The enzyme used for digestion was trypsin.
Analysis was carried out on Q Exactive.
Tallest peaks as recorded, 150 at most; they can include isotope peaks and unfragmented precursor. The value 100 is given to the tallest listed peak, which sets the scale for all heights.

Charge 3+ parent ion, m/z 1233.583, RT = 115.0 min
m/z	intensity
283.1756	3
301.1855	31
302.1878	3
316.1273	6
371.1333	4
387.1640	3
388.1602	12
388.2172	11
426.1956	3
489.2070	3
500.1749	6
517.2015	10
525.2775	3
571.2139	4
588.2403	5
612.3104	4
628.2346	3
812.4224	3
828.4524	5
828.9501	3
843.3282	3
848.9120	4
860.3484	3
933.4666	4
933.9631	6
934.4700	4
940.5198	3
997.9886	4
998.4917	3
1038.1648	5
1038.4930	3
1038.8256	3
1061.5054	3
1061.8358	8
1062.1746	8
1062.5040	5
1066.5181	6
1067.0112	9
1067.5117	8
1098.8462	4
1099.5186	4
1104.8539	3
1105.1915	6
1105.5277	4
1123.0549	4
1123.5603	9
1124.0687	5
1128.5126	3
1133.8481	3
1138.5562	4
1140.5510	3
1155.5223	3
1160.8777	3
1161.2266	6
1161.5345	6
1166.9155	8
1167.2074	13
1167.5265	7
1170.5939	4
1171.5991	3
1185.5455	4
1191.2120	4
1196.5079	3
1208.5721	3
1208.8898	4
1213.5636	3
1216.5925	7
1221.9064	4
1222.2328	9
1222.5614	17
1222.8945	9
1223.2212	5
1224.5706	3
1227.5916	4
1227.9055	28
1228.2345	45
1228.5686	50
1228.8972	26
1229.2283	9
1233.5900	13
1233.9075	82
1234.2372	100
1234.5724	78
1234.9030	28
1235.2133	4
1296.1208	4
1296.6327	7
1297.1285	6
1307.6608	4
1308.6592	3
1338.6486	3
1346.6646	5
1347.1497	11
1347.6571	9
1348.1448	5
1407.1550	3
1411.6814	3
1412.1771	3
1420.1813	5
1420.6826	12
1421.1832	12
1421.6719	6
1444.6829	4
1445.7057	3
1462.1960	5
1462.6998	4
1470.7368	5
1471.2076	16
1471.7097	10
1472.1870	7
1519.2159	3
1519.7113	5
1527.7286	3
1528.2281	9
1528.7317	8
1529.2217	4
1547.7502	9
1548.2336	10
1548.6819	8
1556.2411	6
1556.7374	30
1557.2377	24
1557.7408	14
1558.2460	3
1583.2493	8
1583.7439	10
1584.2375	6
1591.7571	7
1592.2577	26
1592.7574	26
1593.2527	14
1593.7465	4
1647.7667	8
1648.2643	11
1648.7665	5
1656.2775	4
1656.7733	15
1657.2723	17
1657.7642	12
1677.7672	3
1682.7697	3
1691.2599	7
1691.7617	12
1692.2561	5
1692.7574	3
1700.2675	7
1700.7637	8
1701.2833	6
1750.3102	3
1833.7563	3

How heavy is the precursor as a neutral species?
Applying (m/z − 1.00728) × 3 yields 3697.727 Da.

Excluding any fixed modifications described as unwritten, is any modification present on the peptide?
Yes, the peptide is modified: carbamidomethylation on C11.

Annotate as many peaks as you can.
  1228.5686 precursor-NH3^3+ M+2
  1228.2345 precursor-NH3^3+ M+1
  301.1855 y3
  1227.9055 precursor-NH3^3+
  1592.7574 y29^2+ M+2
  1592.2577 y29^2+ M+1
  1228.8972 precursor-NH3^3+ M+3
  1593.2527 y29^2+ M+3
  1421.1832 y25^2+ M+2
  388.1602 b3
  1691.7617 b30-NH3^2+ M+1
  1420.6826 y25^2+ M+1
  388.2172 y4
  1583.7439 y29-NH3^2+ M+1
  517.2015 b4
  1067.0112 y19^2+ M+1
  1547.7502 y28-NH3^2+
  1528.2281 y27^2+ M+1
  1123.5603 y20^2+ M+1
  1528.7317 y27^2+ M+2
  1583.2493 y29-NH3^2+
  1067.5117 y19^2+ M+2
  1591.7571 y29^2+
  1691.2599 b30-NH3^2+
  1296.6327 y23^2+ M+1
  1584.2375 y29-NH3^2+ M+2
  1066.5181 y19^2+
  1297.1285 y23^2+ M+2
  500.1749 b4-NH3
  933.9631 y17^2+ M+1
  1556.2411 y28^2+
  316.1273 internal WE
  1692.2561 b30-NH3^2+ M+2
  1346.6646 y24^2+
  588.2403 b5
  1519.7113 y27-NH3^2+ M+1
  1462.1960 y26-NH3^2+
  1124.0687 y20^2+ M+2
  1420.1813 y25^2+
  933.4666 y17^2+
  1307.6608 y12
  1296.1208 y23^2+
  934.4700 y17^2+ M+2
  1170.5939 y11
  997.9886 y18^2+
  612.3104 y6
  571.2139 b5-NH3
  1123.0549 y20^2+
  1529.2217 y27^2+ M+3
  371.1333 b3-NH3
  1462.6998 y26-NH3^2+ M+1
  998.4917 y18^2+ M+1
  387.1640 internal WEA
  1692.7574 b30-NH3^2+ M+3
  1412.1771 y25-NH3^2+ M+1
  1527.7286 y27^2+
  940.5198 y9
  812.4224 y8
  1308.6592 y12 M+1
  283.1756 y3-H2O
  525.2775 y5
  1519.2159 y27-NH3^2+
  1171.5991 y11 M+1
  489.2070 a4
  1411.6814 y25-NH3^2+
  302.1878 y3 M+1
  843.3282 b8-NH3
  628.2346 b6-NH3
  860.3484 b8
  1833.7563 b16
  1196.5079 b21^2+

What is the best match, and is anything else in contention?
SNWEAGNTFTC(cam)SVLHEGLHNHHTEKSLSHSPGK (very strong)

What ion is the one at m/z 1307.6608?
Peak m/z 1307.6608 -> y12: the last 12 residues (HTEKSLSHSPGK), charge 1+.

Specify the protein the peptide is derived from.
Ig gamma-1 chain C region secreted form (Ighg1, P01868, Mus musculus), residues 292 to 324; the same sequence is also encoded elsewhere (other genes: 4).